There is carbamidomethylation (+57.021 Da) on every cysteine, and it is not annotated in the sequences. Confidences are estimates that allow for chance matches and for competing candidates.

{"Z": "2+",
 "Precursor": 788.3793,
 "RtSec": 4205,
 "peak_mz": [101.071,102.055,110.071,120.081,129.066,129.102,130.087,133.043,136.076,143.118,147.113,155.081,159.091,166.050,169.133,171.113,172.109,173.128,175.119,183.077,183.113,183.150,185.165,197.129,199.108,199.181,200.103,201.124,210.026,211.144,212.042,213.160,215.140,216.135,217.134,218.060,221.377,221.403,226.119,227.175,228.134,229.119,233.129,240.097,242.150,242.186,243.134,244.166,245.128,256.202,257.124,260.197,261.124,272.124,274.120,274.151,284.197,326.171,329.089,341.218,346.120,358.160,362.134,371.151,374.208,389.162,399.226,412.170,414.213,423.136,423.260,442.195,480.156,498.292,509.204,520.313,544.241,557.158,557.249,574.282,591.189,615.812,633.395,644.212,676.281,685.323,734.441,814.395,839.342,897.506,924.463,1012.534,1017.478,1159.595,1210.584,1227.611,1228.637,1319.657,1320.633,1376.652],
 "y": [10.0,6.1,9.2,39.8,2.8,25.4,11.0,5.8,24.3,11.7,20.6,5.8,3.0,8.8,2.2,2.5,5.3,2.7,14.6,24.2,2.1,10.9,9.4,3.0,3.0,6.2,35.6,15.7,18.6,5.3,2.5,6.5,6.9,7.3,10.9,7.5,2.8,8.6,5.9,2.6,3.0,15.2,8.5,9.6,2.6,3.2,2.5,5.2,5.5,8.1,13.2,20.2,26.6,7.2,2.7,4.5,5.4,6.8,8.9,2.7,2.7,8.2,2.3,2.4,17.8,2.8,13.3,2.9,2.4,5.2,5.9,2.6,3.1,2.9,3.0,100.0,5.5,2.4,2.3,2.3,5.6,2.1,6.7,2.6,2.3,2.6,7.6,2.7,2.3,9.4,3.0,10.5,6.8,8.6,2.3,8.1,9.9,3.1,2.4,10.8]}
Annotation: imm(Q) at 101.071 | imm(F) at 120.081 | y1-18 at 129.102 | y1-17 at 130.087 | imm(C(cam)) at 133.043 | imm(Y) at 136.076 | y1 at 147.113 | a2 at 172.109 | b2-17 at 183.077 | int(IP-28) at 183.150 | int(TI-18) at 197.129 | b2 at 200.103 | int(IP) at 211.144 | int(TI) at 215.140 | int(GC) at 218.060 | int(PY-28) at 233.129 | b3-17 at 240.097 | y2-18 at 242.186 | b3 at 257.124 | y2 at 260.197 | int(PY) at 261.124 | int(QGC) at 346.120 | int(IPY) at 374.208 | int(CFD) at 423.136 | y3 at 423.260 | int(GCFD) at 480.156 | y4 at 520.313 | y5 at 633.395 | y6 at 734.441 | y7 at 897.506 | y8 at 1012.534 | y9 at 1159.595 | y11 at 1376.652
Call: AQGCFDYTIPYIK
Estimated confidence: very strong
Modified residues: only the fixed ones; Molecular formula: C73H106N16O21S; Calculated mass: 1574.7439 Da; Matched intensity: 58%

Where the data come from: Species: Homo sapiens. Experimental condition: material: liver tissue; method: LC-MS/MS, Q Exactive HF. The technique used to fragment the peptides was HCD.